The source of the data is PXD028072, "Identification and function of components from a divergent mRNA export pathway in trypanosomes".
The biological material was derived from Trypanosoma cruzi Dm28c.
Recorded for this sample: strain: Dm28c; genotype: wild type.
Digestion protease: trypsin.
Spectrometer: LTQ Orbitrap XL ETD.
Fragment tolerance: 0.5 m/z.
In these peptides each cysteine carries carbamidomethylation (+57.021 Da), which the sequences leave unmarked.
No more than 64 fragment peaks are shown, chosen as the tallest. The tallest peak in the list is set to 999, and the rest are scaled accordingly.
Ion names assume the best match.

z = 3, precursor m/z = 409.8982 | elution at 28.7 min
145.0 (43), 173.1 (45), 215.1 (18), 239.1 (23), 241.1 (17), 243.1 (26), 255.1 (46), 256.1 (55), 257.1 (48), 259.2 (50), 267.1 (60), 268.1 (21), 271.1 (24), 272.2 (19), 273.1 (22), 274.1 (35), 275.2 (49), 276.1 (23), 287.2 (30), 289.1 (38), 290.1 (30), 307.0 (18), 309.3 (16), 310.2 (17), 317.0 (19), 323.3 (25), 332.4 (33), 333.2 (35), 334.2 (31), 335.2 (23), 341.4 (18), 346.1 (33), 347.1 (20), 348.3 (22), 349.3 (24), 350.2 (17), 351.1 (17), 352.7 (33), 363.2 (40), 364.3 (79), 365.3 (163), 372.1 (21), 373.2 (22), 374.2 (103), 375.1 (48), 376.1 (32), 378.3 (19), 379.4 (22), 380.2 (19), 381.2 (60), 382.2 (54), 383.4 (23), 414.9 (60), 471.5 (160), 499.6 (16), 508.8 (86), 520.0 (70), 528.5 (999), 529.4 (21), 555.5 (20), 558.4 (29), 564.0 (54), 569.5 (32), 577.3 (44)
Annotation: 528.5 -> y9(2+), 365.3 -> y6(2+), 471.5 -> y8(2+), 173.1 -> b2, 287.2 -> b3
Proposed peptides:
1. TANLVPDSVRR - 99%
Theoretical neutral mass: 1226.6731 Da; Precursor error: -0.3 ppm; Intensity explained: 41%; Bonds covered: 3 of 10; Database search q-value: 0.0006; Observed mass: 1226.673 Da; Order not shown by the fragments: T1-A2, L4-V5, P6-R11